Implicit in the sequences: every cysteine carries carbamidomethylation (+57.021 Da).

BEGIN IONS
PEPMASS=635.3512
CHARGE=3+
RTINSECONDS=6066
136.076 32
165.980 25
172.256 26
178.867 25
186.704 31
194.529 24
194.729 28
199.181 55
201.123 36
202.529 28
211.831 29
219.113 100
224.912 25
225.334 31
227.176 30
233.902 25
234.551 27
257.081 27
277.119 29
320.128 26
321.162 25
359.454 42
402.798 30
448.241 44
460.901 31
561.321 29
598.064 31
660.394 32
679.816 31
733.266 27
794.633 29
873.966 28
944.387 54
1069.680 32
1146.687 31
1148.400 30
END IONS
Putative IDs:
  ILVGTNAGEIFEVLATEK	60%
Neutral mass: 1903.032 Da
Fragment annotation: y4 (448.241) | y5 (561.321) | y6 (660.394) | b2 (227.176) | a2 (199.181)

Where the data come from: Peptides were generated by digestion with trypsin. The instrument in this experiment was Q Exactive.